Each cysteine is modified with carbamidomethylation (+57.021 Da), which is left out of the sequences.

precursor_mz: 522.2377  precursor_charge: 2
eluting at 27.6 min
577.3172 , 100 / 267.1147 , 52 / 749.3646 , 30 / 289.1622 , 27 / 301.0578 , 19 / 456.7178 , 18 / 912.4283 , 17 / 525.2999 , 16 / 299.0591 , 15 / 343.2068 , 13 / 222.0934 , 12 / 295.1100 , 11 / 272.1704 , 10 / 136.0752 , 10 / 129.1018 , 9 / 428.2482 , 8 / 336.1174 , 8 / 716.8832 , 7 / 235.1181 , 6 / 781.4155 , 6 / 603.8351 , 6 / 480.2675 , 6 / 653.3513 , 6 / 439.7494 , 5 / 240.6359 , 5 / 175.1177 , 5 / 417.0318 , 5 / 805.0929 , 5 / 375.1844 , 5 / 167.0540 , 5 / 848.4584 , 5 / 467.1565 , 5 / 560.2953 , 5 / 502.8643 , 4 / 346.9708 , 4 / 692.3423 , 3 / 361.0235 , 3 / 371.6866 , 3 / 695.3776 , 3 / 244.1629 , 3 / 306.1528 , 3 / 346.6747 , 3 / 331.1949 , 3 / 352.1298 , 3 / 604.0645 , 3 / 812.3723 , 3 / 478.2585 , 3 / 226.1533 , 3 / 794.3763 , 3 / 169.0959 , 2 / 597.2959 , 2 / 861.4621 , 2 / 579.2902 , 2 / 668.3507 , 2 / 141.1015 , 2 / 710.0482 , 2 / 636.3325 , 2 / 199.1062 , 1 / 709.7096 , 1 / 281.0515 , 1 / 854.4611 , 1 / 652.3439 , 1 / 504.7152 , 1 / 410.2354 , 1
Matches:
  MYGDPHAPR, probability 0.99
Modifications: none; Chemical formula: C45H66N14O13S; Mass error: -4.4 ppm; Backbone bonds with an ion: 8 of 8; Taxon: Homo sapiens; Precursor neutral mass: 1042.461 Da
Fragment ions: imm Y (136.0752), internal AP-CO (141.1015), internal AP (169.0959), y1 (175.1177), internal PH (235.1181), y4++ (240.6359), a2 (267.1147), y2 (272.1704), y5++ (289.1622), b2 (295.1100), internal PHA (306.1528), internal YGD (336.1174), y3 (343.2068), y6++ (346.6747), b3 (352.1298), y7++ (375.1844), y8++ (456.7178), b4 (467.1565), y4 (480.2675), y5-NH3 (560.2953), y5 (577.3172), y6 (692.3423), y7 (749.3646), y8 (912.4283)

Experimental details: The sample was sourced from Homo sapiens. Fragmentation = HCD.